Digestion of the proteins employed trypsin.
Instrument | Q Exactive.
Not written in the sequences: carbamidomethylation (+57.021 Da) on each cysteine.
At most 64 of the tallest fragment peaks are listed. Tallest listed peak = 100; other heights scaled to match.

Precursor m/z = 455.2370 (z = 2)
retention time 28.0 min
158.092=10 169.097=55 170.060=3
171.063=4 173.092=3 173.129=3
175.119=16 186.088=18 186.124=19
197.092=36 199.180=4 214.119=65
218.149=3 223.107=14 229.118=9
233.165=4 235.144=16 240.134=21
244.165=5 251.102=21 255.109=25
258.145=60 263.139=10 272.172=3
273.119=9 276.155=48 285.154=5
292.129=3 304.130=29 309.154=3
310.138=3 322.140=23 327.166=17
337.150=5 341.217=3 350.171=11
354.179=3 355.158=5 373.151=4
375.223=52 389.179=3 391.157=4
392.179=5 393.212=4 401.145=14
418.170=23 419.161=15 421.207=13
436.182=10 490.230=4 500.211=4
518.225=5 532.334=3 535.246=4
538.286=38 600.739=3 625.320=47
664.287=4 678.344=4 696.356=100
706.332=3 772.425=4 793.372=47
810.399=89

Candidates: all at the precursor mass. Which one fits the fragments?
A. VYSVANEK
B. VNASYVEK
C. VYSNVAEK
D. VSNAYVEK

VNASYVEK, candidate B. Matched b and y ion counts: 4 for A, 9 for B, 4 for C and 5 for D.

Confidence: very high
Peak labels: 696.356 y6 | 810.399 y7 | 214.119 b2 | 258.145 y2-H2O | 375.223 y3 | 276.155 y2 | 625.320 y5 | 793.372 y7-NH3 | 538.286 y4 | 197.092 b2-NH3 | 304.130 int ASY-H2O | 255.109 int NAS-H2O | 322.140 int ASY | 251.102 int SY | 186.124 a2 | 186.088 int NA | 235.144 int YV-CO | 223.107 int SY-CO | 421.207 int ASYV | 350.171 int SYV | 263.139 int YV | 436.182 int NASY | 158.092 int NA-CO | 229.118 int VE | 273.119 int NAS | 285.154 b3 | 518.225 b5-NH3 | 355.158 b4-NH3 | 392.179 int YVE | 678.344 y6-H2O | 535.246 b5 | 354.179 b4-H2O